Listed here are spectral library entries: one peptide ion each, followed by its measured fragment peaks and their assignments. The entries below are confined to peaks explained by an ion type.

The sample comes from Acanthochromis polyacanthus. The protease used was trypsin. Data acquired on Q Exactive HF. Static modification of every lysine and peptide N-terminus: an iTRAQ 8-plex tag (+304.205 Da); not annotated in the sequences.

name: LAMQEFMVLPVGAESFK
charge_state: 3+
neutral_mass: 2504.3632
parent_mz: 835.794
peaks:
MZ: 102.055, h: 8, assignment: imm E
MZ: 104.053, h: 67, assignment: imm M
MZ: 169.133, h: 85, assignment: PV-CO internal
MZ: 197.128, h: 35, assignment: PV internal
MZ: 211.143, h: 9, assignment: LP internal
MZ: 254.149, h: 40, assignment: PVG internal
MZ: 258.109, h: 9, assignment: QE internal
MZ: 305.210, h: 39, assignment: cleaved tag
MZ: 325.186, h: 23, assignment: PVGA internal
MZ: 418.293, h: 42, assignment: b1
MZ: 451.315, h: 77, assignment: y1
MZ: 489.332, h: 37, assignment: b2
MZ: 598.385, h: 43, assignment: y2
MZ: 620.367, h: 26, assignment: b3
MZ: 685.415, h: 60, assignment: y3
MZ: 748.429, h: 28, assignment: b4
MZ: 814.456, h: 27, assignment: y4
MZ: 877.469, h: 100, assignment: b5
MZ: 885.498, h: 10, assignment: y5
MZ: 942.521, h: 66, assignment: y6
MZ: 943.511, h: 27, assignment: y14²⁺
MZ: 1024.540, h: 88, assignment: b6
MZ: 1138.635, h: 99, assignment: y8
MZ: 1155.584, h: 94, assignment: b7
MZ: 1254.637, h: 41, assignment: b8
MZ: 1367.732, h: 31, assignment: b9
How sure: high, 99%

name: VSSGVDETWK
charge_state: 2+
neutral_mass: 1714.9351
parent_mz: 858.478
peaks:
MZ: 159.091, h: 13, assignment: imm W
MZ: 305.210, h: 59, assignment: cleaved tag
MZ: 376.289, h: 16, assignment: a1
MZ: 404.279, h: 100, assignment: b1
MZ: 451.316, h: 74, assignment: y1
MZ: 473.298, h: 18, assignment: b2-H2O
MZ: 491.305, h: 18, assignment: b2
MZ: 637.391, h: 13, assignment: y2
MZ: 849.460, h: 37, assignment: b6
MZ: 867.482, h: 13, assignment: y4
MZ: 978.499, h: 13, assignment: b7
MZ: 1312.670, h: 21, assignment: y9
How sure: high, 99%